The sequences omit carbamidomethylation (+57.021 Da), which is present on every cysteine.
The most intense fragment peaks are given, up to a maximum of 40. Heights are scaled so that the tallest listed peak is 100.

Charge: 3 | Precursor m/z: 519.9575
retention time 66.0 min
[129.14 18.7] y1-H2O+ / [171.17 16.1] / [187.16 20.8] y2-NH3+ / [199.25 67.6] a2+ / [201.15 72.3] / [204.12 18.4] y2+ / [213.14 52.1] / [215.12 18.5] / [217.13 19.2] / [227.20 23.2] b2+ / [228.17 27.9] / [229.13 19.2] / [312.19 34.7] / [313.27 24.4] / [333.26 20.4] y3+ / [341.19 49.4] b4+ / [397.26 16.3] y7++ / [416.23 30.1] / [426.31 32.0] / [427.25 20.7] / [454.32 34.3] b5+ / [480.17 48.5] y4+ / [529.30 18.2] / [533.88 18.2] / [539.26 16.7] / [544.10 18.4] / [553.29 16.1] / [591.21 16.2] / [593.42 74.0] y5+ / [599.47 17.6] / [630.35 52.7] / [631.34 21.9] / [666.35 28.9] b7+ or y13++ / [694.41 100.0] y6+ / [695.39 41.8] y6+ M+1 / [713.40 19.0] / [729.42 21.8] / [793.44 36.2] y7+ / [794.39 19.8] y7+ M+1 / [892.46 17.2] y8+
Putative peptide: LIGGLPDVVTIM(ox)EGK (0.99)
Chemical formula: C69H120N16O22S
Calculated monoisotopic mass: 1556.8484 Da
Precursor error: +1.5 ppm
Intensity explained: 51%
Bond coverage: 10 of 14
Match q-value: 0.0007
Protein: Myomesin-2 (MYOM2, P54296)
Observed mass: 1556.851 Da

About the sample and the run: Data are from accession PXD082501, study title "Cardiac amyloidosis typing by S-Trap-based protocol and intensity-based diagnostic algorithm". Sample from Homo sapiens. Conditions of this sample: material: endomyocardial biopsy, amyloid-rich microdissected area; clinical group: cardiac amyloidosis; extract: S-Trap tryptic digest. Enzyme: trypsin. The instrument was Orbitrap Fusion, and the fragmentation method was HCD. Fragment masses are of low resolution, good to about 0.5 m/z.